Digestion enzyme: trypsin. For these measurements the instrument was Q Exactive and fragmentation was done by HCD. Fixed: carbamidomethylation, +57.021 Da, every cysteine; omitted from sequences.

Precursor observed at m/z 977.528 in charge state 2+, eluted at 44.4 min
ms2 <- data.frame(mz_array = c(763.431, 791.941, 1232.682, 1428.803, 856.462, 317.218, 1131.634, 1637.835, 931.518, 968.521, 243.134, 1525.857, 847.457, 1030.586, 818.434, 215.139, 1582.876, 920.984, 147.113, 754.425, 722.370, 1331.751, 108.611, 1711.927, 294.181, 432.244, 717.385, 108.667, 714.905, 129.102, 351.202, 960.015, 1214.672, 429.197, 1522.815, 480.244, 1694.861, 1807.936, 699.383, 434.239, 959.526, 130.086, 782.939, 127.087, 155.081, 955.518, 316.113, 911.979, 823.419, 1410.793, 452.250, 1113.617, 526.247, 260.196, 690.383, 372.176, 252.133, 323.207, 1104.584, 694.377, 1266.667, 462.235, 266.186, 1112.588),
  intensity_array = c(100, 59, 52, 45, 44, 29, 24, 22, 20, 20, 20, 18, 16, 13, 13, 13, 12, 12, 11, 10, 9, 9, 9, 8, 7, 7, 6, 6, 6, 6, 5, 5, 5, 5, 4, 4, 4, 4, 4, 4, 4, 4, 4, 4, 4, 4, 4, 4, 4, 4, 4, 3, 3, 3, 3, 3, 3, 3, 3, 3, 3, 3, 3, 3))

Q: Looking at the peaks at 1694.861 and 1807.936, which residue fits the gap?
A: The match is leucine or isoleucine (L/I): gap 113.075, residue mass 113.084.

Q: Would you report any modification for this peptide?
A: The answer is no.

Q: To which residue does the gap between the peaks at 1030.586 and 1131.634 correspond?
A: Gap 101.048: threonine (T), residue mass 101.048.

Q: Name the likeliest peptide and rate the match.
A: LEEGPPVTTVLTREDGLK (99%)

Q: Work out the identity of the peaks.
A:
m/z 147.113: y1
m/z 260.196: y2
m/z 317.218: y3
m/z 432.244: y4
m/z 717.385: y6
m/z 818.434: y7
m/z 931.518: y8
m/z 1030.586: y9
m/z 1131.634: y10
m/z 1232.682: y11
m/z 1331.751: y12
m/z 1428.803: y13
m/z 714.905: y13^2
m/z 1525.857: y14
m/z 763.431: y14^2
m/z 1582.876: y15
m/z 791.941: y15^2
m/z 1711.927: y16
m/z 856.462: y16^2
m/z 920.984: y17^2
m/z 243.134: b2
m/z 372.176: b3
m/z 429.197: b4
m/z 526.247: b5
m/z 722.370: b7
m/z 823.419: b8
m/z 1522.815: b14
m/z 1637.835: b15
m/z 1694.861: b16
m/z 1807.936: b17
m/z 129.102: y1-H2O
m/z 130.086: y1-NH3
m/z 699.383: y6-H2O
m/z 1113.617: y10-H2O
m/z 1214.672: y11-H2O
m/z 1410.793: y13-H2O
m/z 754.425: y14-H2O^2
m/z 782.939: y15-H2O^2
m/z 847.457: y16-H2O^2
m/z 911.979: y17-H2O^2
m/z 215.139: a2
m/z 694.377: a7
m/z 968.521: prec-H2O^2
m/z 127.087: int GP-CO
m/z 155.081: int GP
m/z 252.133: int GPP
m/z 294.181: int PPV
m/z 316.113: int EEG
m/z 351.202: int GPPV

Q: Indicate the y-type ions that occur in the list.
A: y1, y2, y3, y4, y6, y7, y8, y9, y10, y11, y12, y13, y14, y15, y16 and y17.

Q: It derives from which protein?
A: Pyruvate dehydrogenase E1 component subunit alpha, somatic form, mitochondrial (PDHA1, P08559), residues 46 to 63.